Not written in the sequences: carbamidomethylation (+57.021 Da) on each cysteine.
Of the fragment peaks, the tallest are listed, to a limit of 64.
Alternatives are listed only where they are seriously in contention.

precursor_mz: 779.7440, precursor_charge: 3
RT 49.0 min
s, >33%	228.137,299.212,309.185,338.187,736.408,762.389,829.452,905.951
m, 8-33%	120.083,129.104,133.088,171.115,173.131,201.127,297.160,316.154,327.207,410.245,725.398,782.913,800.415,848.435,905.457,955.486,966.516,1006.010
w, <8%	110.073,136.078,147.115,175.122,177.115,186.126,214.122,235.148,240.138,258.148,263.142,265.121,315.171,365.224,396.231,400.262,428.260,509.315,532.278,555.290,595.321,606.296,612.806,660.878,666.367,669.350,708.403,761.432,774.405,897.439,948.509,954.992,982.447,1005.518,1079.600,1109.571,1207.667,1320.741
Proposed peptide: LGGVTVDMN[Deamidated]EIQIHPTVQQEK
Posterior probability: 99%
Modifications: deamidation on N9; Monoisotopic mass: 2336.1682 Da; Mass error: +17.9 ppm; Intensity explained: 50%; Bond coverage: 15 of 20; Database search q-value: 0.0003; Stretches of unproven order: L1-G2, P15-V17, Q18-E20
Matched peaks:
m/z 110.073: imm H
m/z 129.104: y1-H2O
m/z 147.115: y1
m/z 171.115: b2
m/z 214.122: int(GGV)
m/z 228.137: b3
m/z 258.148: y2-H2O
m/z 299.212: a4
m/z 315.171: int(GGVT)
m/z 316.154: int(TVD)
m/z 327.207: b4
m/z 400.262: a5
m/z 410.245: b5-H2O
m/z 428.260: b5
m/z 509.315: b6-H2O
m/z 532.278: y4
m/z 660.878: y11^2+
m/z 725.398: y12^2+
m/z 774.405: y13-NH3^2+
m/z 782.913: y13^2+
m/z 829.452: y7
m/z 848.435: y14^2+
m/z 897.439: y15-NH3^2+
m/z 905.951: y15^2+
m/z 948.509: y8-H2O
m/z 955.486: y16^2+
m/z 966.516: y8
m/z 1006.010: y17^2+
m/z 1079.600: y9
m/z 1207.667: y10
m/z 1320.741: y11

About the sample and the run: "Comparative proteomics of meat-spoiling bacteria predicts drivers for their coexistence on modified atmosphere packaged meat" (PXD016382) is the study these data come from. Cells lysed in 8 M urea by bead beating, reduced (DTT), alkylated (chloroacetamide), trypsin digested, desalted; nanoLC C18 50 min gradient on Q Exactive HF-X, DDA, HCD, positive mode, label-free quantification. Recorded for this sample: material: bacterial cells; medium: meat simulation medium; time: exponential growth phase. Digestion was done with trypsin. Spectra were acquired by HCD fragmentation; the instrument was Q Exactive HF-X.